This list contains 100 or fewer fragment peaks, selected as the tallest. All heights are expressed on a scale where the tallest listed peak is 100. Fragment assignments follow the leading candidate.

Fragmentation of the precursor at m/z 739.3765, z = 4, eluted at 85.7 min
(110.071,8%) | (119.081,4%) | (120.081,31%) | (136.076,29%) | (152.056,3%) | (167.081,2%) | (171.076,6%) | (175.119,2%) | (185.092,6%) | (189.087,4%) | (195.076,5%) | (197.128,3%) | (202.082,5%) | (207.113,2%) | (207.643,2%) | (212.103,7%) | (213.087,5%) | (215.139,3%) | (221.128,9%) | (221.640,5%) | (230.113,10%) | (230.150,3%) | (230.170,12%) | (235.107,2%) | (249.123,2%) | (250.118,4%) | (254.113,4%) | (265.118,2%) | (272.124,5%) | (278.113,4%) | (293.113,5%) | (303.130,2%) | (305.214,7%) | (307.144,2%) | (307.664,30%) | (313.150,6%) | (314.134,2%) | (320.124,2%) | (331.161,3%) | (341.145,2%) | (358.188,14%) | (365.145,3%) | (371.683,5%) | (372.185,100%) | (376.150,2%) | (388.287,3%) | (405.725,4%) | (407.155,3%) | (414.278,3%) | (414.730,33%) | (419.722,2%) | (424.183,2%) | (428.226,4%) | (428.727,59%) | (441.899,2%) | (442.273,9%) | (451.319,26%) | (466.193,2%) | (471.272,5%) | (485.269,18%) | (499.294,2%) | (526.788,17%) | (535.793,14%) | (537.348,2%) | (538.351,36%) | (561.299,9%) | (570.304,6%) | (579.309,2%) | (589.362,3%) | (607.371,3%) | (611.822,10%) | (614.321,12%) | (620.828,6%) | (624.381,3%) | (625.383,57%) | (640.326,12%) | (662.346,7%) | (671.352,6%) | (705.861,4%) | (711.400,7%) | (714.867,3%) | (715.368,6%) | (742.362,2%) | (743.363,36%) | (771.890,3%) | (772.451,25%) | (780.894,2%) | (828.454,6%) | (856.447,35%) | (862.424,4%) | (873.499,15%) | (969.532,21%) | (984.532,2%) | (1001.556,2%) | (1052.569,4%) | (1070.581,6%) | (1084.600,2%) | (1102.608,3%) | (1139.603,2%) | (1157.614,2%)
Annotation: 451.319 is y1 +K[TMTpro]; 538.351 is y2 +S; 625.383 is y3 +S; 772.451 is y4 +F; 873.499 is y5 +T; 1001.556 is y6 +Q; 1102.608 is y7 +T; 442.273 is b1 +[TMTpro]-H; 221.640 is b1++; 499.294 is b2 +G; 614.321 is b3 +D; 307.664 is b3++; 743.363 is b4 +E; 372.185 is b4++; 856.447 is b5 +I; 428.727 is b5++; 969.532 is b6 +I; 485.269 is b6++; 1070.581 is b7 +T; 535.793 is b7++; 1157.614 is b8 +S; 579.309 is b8++; 780.894 is b12++; 862.424 is b13++ +Y; 607.371 is y3-H2O; 984.532 is y6-NH3; 1084.600 is y7-H2O; 419.722 is b5-H2O++; 1052.569 is b7-H2O; 526.788 is b7-H2O++; 1139.603 is b8-H2O; 570.304 is b8-H2O++; 620.828 is b9-H2O++; 671.352 is b10-H2O++; 714.867 is b11-H2O++; 771.890 is b12-H2O++; 414.278 is a1; 715.368 is a4; 828.454 is a5; 171.076 is internal-TS-H2O; 189.087 is internal-TS; 197.128 is internal-IT-H2O; 202.082 is internal-SN; 207.113 is internal-FS-CO; 212.103 is internal-TQ-H2O; 215.139 is internal-IT; 221.128 is internal-TF-CO; 230.113 is internal-TQ; 235.107 is internal-FS; 249.123 is internal-TF; 250.118 is internal-NY-CO; 265.118 is internal-YE-CO; 278.113 is internal-NY; 293.113 is internal-YE; 303.130 is internal-TSN; 313.150 is internal-TQT-H2O; 331.161 is internal-TQT; 365.145 is internal-SNY; 407.155 is internal-NYE; 466.193 is internal-TSNY; 110.071 is immonium H; 120.081 is immonium F; 136.076 is immonium Y; 305.214 is intact tag
Match: [TMTpro]-HGDEIITSTTSNYETQTFSSK[TMTpro] [almost certain]
PTMs: a TMTpro tag on the N-terminus and a TMTpro tag on K21
Elemental formula: C115[13C]14H202N28[15N]4O46
Calculated monoisotopic mass: 2953.4802 Da
Mass error: -1.1 ppm
Matched intensity: 79%
Protein: Pre-mRNA-processing-splicing factor 8 (PRPF8, Q6P2Q9)
Species: Homo sapiens
Neutral mass: 2953.477 Da

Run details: The sample analysed here came from Homo sapiens. The digesting enzyme was trypsin. The measurements used Orbitrap Exploris 480 as the mass spectrometer and HCD for fragmentation.